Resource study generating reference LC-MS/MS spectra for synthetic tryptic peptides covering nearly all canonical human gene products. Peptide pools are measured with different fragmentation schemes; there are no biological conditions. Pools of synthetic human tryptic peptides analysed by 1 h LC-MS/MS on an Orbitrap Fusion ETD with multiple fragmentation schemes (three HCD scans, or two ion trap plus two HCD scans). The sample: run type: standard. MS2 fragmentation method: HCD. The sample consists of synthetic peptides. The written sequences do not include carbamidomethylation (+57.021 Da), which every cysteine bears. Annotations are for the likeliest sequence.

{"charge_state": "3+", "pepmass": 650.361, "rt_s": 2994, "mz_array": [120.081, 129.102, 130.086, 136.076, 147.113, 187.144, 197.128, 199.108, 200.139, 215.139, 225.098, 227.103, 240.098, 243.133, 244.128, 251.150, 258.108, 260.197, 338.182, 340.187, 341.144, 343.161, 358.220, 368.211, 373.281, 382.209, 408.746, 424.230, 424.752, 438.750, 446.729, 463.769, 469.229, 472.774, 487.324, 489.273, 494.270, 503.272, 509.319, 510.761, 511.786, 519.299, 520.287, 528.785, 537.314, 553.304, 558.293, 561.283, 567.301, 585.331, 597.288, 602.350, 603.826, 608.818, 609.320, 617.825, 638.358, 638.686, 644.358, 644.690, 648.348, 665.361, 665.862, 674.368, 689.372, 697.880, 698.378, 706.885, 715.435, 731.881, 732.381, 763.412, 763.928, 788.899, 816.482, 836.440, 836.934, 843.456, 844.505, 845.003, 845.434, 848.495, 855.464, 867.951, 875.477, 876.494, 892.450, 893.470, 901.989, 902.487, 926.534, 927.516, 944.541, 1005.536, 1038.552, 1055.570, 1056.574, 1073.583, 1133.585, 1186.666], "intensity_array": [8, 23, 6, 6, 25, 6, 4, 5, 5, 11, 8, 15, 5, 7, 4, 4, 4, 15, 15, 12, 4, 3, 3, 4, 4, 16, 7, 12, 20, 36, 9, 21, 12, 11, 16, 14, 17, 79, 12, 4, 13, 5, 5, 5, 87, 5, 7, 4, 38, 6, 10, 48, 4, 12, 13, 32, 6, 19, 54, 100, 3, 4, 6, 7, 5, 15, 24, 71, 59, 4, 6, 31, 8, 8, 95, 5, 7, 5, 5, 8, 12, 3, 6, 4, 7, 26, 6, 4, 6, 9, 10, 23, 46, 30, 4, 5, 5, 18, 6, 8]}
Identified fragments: 129.10 -> y1-18; 130.09 -> y1-17; 147.11 -> y1; 187.14 -> y3^2+; 197.13 -> internal TL-18; 199.11 -> internal PE-28; 200.14 -> b2; 215.14 -> internal TL; 225.10 -> internal SH; 227.10 -> internal PE; 240.10 -> internal EQ-18; 243.13 -> internal EL; 251.15 -> internal HI; 258.11 -> internal EQ; 260.20 -> y2; 338.18 -> internal SHI; 340.19 -> internal IPE; 343.16 -> internal LDN; 358.22 -> y6^2+; 373.28 -> y3; 382.21 -> b7^2+; 408.75 -> y7^2+; 424.23 -> b4; 438.75 -> b8^2+; 463.77 -> y8-18^2+; 469.23 -> internal PELE; 472.77 -> y8^2+; 487.32 -> y4; 494.27 -> b9-18^2+; 503.27 -> b9^2+; 509.32 -> a5; 519.30 -> b5-18; 520.29 -> b5-17; 528.79 -> y9-17^2+; 537.31 -> b5; 558.29 -> b10-18^2+; 567.30 -> b10^2+; 597.29 -> internal PELEQ; 602.35 -> y5; 608.82 -> b11-18^2+; 609.32 -> b11-18^2+ M+1; 617.83 -> b11^2+; 644.36 -> precursor-18^3+; 644.69 -> precursor-17^3+; 665.36 -> b12-18^2+; 665.86 -> b12-18^2+ M+1; 674.37 -> b12^2+; 697.88 -> y12-18^2+; 698.38 -> y12-17^2+; 706.89 -> y12^2+; 715.44 -> y6; 731.88 -> b13^2+; 732.38 -> b13^2+ M+1; 763.41 -> b7; 788.90 -> b14^2+; 816.48 -> y7; 836.44 -> b15-18^2+; 836.93 -> b15-17^2+; 848.50 -> a8; 875.48 -> y15^2+; 876.49 -> b8; 893.47 -> b16-17^2+; 901.99 -> b16^2+; 902.49 -> b16^2+ M+1; 926.53 -> y8-18; 927.52 -> y8-17; 944.54 -> y8; 1005.54 -> b9; 1055.57 -> y9-18; 1056.57 -> y9-18 M+1; 1073.58 -> y9; 1133.59 -> b10; 1186.67 -> y10
Proposed peptide: AKSHIPELEQTLDNLLK
Chance of being right: 0.99
Not ruled out: none
Molecular formula: C86H145N23O28
Theoretical neutral mass: 1948.0629 Da